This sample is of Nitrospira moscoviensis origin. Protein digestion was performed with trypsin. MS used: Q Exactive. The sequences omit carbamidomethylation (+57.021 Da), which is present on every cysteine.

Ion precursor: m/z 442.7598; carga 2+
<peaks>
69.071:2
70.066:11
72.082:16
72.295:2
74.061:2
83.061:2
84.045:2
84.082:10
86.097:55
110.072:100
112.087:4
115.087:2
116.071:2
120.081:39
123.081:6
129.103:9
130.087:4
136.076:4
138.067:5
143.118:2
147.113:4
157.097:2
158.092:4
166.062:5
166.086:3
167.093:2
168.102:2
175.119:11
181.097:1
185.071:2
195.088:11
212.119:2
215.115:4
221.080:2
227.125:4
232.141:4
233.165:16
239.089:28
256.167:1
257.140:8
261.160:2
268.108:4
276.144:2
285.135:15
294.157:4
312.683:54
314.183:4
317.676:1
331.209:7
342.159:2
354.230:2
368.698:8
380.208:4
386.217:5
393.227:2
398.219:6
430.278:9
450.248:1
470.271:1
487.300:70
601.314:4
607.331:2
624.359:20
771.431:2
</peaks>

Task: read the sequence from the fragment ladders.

A precursor at m/z 442.7598 with charge 2+ means a neutral mass of 883.505 Da.

y series, read from the C-terminus, beginning at water plus a proton (19.018):
y1 175.119: +156.101 = R
y2 232.141: +57.022 = G
y3 331.209: +99.068 = V
y4 430.278: +99.069 = V
y5 487.300: +57.022 = G
y6 624.359: +137.059 = H
y7 771.431: +147.072 = F
Remainder from the last y ion to MH+: 113.08 = L/I

b fragments, read from the N-terminus, starting with one proton (1.007):
b2 261.160: +260.153 = possibly F + L/I
b3 398.219: +137.059 = H

So the match is IFHGVVGR, and its mass works out to 883.503 Da. The masses do not tell L from I, so that choice is not read from the ladders.

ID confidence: firm
Ions assigned:
72.082  immonium V
86.097  immonium L/I
110.072  immonium H
112.087  immonium R-NH3
120.081  immonium F
129.103  int GV-CO
157.097  int GV
158.092  y1-NH3
167.093  int HG-CO
175.119  y1
195.088  int HG
215.115  y2-NH3
232.141  y2
233.165  a2
256.167  int GVV
257.140  int FH-CO
261.160  b2
285.135  int FH
294.157  int HGV
312.683  y6++
314.183  y3-NH3
331.209  y3
342.159  int FHG
380.208  b3-H2O
386.217  y7++
393.227  int HGVV
398.219  b3
430.278  y4
470.271  y5-NH3
487.300  y5
607.331  y6-NH3
624.359  y6
771.431  y7